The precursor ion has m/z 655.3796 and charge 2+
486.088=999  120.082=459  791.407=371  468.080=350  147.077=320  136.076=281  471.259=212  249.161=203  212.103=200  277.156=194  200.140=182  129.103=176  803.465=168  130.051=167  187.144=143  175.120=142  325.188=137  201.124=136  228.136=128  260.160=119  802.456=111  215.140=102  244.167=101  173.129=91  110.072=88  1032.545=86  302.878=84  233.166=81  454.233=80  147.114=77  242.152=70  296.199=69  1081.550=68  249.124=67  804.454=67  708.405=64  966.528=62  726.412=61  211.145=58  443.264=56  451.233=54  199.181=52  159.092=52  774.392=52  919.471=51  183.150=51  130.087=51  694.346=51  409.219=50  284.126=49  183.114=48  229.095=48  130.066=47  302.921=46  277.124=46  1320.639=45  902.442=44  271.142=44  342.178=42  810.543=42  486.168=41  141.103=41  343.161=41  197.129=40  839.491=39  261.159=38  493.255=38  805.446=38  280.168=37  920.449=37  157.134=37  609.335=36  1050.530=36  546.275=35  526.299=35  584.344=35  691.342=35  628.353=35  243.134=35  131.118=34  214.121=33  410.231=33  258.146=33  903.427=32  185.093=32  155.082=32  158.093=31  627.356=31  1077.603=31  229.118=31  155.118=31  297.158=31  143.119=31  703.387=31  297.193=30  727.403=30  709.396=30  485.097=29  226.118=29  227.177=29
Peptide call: EKGRLLSHIEK, 85%
Modified residues: none | Backbone bonds with an ion: 5 of 10 | Species: Homo sapiens | Precursor neutral mass: 1308.745 Da | Order not fixed by the main ion series: E1-K2, G3-R4, L6-S7, H8-E10
Matched peaks: imm. H = 110.072; y1-H2O = 129.103; y1-NH3 = 130.087; y1 = 147.114; b2 = 258.146; b3-H2O = 297.158; b4-NH3 = 454.233; b4 = 471.259; y4 = 526.299; b5 = 584.344; y6-H2O = 708.405; y6-NH3 = 709.396; y6 = 726.412; y7 = 839.491

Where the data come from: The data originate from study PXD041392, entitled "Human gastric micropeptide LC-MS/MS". Species: Homo sapiens. Enzyme used for proteolysis: trypsin. Tandem mass spectra were obtained on Orbitrap Fusion Lumos by means of HCD fragmentation.